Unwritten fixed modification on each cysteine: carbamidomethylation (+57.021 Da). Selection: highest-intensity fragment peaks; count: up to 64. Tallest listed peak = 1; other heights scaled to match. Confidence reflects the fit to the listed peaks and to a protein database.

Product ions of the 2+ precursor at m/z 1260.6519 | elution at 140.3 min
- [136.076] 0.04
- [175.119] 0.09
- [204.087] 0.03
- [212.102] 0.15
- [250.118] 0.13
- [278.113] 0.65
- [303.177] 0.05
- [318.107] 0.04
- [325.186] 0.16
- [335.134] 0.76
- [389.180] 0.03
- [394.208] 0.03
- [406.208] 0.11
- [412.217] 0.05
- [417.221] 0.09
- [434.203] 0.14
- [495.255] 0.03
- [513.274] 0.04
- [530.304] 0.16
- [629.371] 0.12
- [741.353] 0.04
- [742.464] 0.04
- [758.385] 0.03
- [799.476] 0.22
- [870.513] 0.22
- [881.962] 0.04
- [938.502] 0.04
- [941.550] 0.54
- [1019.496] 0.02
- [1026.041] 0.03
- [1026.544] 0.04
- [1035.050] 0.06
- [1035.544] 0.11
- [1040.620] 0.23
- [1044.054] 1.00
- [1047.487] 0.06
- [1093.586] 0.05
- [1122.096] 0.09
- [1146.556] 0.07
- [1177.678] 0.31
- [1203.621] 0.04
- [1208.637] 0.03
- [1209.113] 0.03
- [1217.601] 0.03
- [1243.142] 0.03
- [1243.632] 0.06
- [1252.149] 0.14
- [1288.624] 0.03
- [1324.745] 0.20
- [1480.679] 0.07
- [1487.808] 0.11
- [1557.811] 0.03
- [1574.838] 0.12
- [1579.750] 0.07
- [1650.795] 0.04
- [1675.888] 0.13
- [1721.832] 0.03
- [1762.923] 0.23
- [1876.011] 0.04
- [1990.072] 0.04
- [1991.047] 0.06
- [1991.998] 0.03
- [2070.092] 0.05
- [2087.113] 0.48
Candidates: {"NYGVPNLSTSYFHVAAGLVLNQR": "99%"}
Modifications: none
Formula: C114H174N32O33
Calculated mass: 2519.2921 Da
Precursor mass error: -1.1 ppm
Explained intensity: 89%
Backbone bonds with an ion: 20 of 22
Measured neutral mass: 2519.289 Da
Order taken from the database: P5-N6, G17-L18
Matched peaks: 136.076 (immonium Y); 175.119 (y1); 212.102 (int PN); 250.118 (a2); 278.113 (b2); 303.177 (y2); 318.107 (b3-NH3); 325.186 (int PNL); 335.134 (b3); 406.208 (a4); 412.217 (int PNLS); 417.221 (y3); 434.203 (b4); 513.274 (y4-NH3); 530.304 (y4); 629.371 (y5); 741.353 (b7-NH3); 758.385 (b7); 799.476 (y7); 870.513 (y8); 881.962 (y16^2); 938.502 (y17^2); 941.550 (y9); 1035.050 (y19-H2O^2); 1035.544 (y19-NH3^2); 1040.620 (y10); 1044.054 (y19^2); 1093.586 (y20^2); 1122.096 (y21^2); 1177.678 (y11); 1203.621 (y22^2); 1324.745 (y12); 1480.679 (b13); 1487.808 (y13); 1557.811 (y14-NH3); 1574.838 (y14); 1579.750 (b14); 1650.795 (b15); 1675.888 (y15); 1721.832 (b16); 1762.923 (y16); 1876.011 (y17); 2087.113 (y19)

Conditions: Sample organism: Aedes aegypti aegypti. The sample: material: eggshell from mature ovarian follicles; extract: 6 M guanidine hydrochloride extraction, gel band; time: 4 days after blood meal. Protein cleavage by trypsin. Instrument | Q Exactive Plus.